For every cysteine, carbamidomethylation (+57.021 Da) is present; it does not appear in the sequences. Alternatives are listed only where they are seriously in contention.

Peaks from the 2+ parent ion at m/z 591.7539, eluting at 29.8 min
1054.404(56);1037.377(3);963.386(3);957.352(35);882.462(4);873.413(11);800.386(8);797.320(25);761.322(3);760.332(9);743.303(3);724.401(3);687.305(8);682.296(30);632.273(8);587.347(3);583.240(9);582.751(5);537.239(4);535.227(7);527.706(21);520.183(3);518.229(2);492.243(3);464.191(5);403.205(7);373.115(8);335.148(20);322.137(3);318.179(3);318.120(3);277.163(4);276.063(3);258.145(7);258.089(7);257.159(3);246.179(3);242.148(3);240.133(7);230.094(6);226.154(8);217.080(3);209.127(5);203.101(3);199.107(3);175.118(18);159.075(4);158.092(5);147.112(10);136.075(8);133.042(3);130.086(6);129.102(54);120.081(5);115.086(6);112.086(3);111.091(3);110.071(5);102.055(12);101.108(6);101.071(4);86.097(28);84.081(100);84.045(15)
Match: KPCDFAECR - very high, 99%
Mods: only the fixed ones | Calculated mass: 1181.4958 Da | Mass error: -2.1 ppm | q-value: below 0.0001 | Taxon: Mytilus edulis | Neutral mass: 1181.493 Da | Order not shown by the fragments: none
Explained peaks:
- 84.081: immonium K-NH3
- 1054.404: y8
- 957.352: y7
- 682.296: y5
- 797.320: y6
- 527.706: y8^2
- 335.148: y2
- 175.118: y1
- 84.045: immonium E-H2O
- 102.055: immonium E
- 583.240: precursor-NH3^2
- 226.154: b2
- 373.115: internal-PCD
- 535.227: y4
- 101.108: a1
- 120.081: immonium F
- 582.751: precursor-H2O^2
- 158.092: y1-NH3
- 464.191: y3
- 209.127: b2-NH3
- 112.086: immonium R-NH3
- 318.120: y2-NH3
- 520.183: internal-PCDF
- 1037.377: y8-NH3
- 133.042: immonium C(cam)

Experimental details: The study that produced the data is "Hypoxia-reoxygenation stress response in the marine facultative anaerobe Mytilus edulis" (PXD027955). Sample from Mytilus edulis. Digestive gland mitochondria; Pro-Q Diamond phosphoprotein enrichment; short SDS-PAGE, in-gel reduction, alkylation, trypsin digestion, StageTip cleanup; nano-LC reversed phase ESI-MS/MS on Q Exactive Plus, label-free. Experimental condition: material: digestive gland mitochondria; extract: phosphoprotein enrichment; treatment: normoxic control. The protein sample was treated with trypsin for digestion.